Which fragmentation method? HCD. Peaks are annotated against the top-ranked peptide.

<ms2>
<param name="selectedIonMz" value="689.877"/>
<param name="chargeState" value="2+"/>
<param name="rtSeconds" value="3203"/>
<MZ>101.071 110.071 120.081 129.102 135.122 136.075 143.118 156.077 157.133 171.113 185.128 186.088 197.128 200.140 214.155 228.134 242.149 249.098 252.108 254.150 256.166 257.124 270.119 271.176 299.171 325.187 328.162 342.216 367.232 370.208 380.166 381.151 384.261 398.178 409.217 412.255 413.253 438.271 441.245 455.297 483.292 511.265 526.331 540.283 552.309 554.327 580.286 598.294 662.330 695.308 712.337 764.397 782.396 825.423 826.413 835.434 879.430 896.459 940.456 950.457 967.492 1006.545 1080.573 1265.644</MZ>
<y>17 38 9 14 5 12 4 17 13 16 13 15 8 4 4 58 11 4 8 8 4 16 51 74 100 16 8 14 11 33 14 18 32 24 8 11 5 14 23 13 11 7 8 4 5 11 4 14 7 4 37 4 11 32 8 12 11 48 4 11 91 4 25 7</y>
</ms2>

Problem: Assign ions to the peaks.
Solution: 270.119: y2; 398.178: y3; 511.265: y4; 598.294: y5; 712.337: y6; 825.423: y7; 896.459: y8; 967.492: y9; 1080.573: y10; 171.113: b2; 228.134: b3; 299.171: b4; 412.255: b5; 483.292: b6; 554.327: b7; 252.108: y2-18; 380.166: y3-18; 381.151: y3-17; 580.286: y5-18; 695.308: y6-17; 879.430: y8-17; 143.118: a2; 200.140: a3; 271.176: a4; 384.261: a5; 455.297: a6; 526.331: a7; 157.133: int. AI-28; 185.128: int. AI; 186.088: int. GGA; 214.155: int. IQ-28; 242.149: int. IQ; 256.166: int. AIA; 370.208: int. AAIN; 101.071: Imm-Q; 110.071: Imm-H

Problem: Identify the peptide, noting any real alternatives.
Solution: LGGAIAAINSIQHN
Certainty: 0.99

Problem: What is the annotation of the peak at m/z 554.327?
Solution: m/z 554.327 is assigned as b7, that is, the first 7 residues (LGGAIAA), charge 1+.